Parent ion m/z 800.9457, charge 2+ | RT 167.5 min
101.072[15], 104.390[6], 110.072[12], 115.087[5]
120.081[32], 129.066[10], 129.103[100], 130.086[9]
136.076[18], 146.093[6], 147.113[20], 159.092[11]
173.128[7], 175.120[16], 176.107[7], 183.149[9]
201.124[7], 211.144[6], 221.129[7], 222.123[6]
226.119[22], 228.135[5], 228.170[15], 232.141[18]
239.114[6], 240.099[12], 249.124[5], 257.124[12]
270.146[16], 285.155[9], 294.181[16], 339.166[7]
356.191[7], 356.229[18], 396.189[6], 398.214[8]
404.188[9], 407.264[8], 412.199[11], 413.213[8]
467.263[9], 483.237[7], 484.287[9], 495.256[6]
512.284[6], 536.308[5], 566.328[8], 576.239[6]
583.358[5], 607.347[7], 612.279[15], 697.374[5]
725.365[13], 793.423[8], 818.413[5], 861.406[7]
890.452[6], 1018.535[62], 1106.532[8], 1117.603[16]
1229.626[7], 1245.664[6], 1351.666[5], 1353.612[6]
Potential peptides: {"VKQQVPQWAELFK": 0.99}
Chemical formula: C76H117N19O19
Calculated monoisotopic mass: 1599.8773 Da
Precursor error: -0.3 ppm
Protein's organism: Bordetella bronchiseptica
Precursor neutral mass: 1599.877 Da
Labelled peaks: 101.072 = imm(Q); 120.081 = imm(F); 129.103 = y1-18; 130.086 = y1-17; 147.113 = y1; 159.092 = imm(W); 211.144 = b2-17; 228.170 = b2; 294.181 = y2; 356.191 = int(QQV); 356.229 = b3; 407.264 = y3; 412.199 = int(PQW); 467.263 = b4-17; 483.237 = int(PQWA); 484.287 = b4; 536.308 = y4; 566.328 = b5-17; 583.358 = b5; 607.347 = y5; 612.279 = int(PQWAE); 725.365 = int(PQWAEL); 793.423 = y6; 1018.535 = y8; 1117.603 = y9; 1245.664 = y10

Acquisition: The sample comes from Bordetella bronchiseptica. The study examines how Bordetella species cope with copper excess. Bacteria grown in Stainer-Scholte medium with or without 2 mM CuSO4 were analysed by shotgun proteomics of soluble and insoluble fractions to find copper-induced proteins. Sample conditions: material: cells; medium: Stainer-Scholte medium. Proteins were proteolysed with trypsin. The peptides were measured on Q Exactive.